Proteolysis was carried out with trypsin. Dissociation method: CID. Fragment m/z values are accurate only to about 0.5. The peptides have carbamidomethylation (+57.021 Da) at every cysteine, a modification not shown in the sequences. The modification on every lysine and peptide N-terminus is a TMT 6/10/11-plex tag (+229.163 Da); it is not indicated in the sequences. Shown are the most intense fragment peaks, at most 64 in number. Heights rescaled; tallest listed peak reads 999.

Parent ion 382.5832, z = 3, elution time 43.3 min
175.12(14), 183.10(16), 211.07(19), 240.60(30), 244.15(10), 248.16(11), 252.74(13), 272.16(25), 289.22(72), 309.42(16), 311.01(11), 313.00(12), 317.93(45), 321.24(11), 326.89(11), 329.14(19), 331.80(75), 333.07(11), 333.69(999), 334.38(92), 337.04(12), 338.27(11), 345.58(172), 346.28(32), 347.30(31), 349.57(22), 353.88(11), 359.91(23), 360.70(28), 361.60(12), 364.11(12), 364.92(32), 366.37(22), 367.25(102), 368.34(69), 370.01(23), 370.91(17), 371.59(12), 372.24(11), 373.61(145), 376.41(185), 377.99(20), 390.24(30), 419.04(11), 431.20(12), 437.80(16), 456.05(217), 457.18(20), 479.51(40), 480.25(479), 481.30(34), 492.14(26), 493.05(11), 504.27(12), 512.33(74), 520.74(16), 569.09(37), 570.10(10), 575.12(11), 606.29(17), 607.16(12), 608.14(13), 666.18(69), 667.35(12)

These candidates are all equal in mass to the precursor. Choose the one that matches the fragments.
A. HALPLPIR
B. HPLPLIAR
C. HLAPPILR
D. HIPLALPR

Choose D, HIPLALPR. Totals of matched b and y ions: 4 for A, 5 for B, 8 for C and 13 for D.

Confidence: near certain, 98%
Peak labels: b2^2+ at 240.60, y2 at 272.16, b3^2+ at 289.22, y6^2+ at 333.69, b4^2+ at 345.58, b1 or y3-18 at 367.25, p-18^3+ at 376.41, y7^2+ at 390.24, y4 at 456.05, y4 iso1 at 457.18, b2 at 480.25, b2 iso1 at 481.30, y6 at 666.18, y6 iso1 at 667.35